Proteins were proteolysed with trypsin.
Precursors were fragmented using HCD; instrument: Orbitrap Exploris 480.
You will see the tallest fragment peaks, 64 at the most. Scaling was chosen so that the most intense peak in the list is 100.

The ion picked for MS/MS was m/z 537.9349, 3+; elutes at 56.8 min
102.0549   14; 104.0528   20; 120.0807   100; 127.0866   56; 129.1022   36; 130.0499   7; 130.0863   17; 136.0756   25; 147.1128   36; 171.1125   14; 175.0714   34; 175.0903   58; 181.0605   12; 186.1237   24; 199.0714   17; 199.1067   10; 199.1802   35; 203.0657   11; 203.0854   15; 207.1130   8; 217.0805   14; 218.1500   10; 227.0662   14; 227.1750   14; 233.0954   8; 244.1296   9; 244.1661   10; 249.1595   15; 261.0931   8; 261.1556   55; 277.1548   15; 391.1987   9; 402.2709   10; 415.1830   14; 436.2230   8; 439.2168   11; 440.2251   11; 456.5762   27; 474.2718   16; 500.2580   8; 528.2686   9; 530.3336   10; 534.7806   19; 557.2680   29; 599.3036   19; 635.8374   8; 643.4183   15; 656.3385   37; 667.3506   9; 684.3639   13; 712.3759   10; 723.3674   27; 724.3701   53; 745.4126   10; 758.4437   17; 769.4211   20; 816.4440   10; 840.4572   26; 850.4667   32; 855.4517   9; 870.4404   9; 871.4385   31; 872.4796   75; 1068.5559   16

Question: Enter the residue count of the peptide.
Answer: Number of residues: 15.

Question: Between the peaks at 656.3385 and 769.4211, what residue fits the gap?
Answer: The residue matching the gap of 113.0826 is leucine or isoleucine (L/I), residue mass 113.0841.

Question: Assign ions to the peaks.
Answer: y1 at 147.1128, y5 at 557.2680, y6 at 656.3385, y7 at 769.4211, y8 at 840.4572, y10 at 1068.5559, y10^2+ at 534.7806, y12^2+ at 635.8374, y13^2+ at 684.3639, y13^3+ at 456.5762, y1-H2O at 129.1022, y1-NH3 at 130.0863, y2-H2O at 244.1296, b2-H2O at 227.0662, a1 at 102.0549, a2 at 217.0805, int. DPTT at 415.1830, int. PTTDI at 528.2686, int. PTTDIA at 599.3036

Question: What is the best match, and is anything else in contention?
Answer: EDPTTDIAIVGHTDK
Confidence in the match: 0.99
Probable co-eluting peptide: AMNDLQALAK/2 at m/z 537.78, with b2 at 203.0854, y2 at 218.1500, y4 at 402.2709, y5 at 530.3336, y6 at 643.4183, y7 at 758.4437, y8 at 872.4796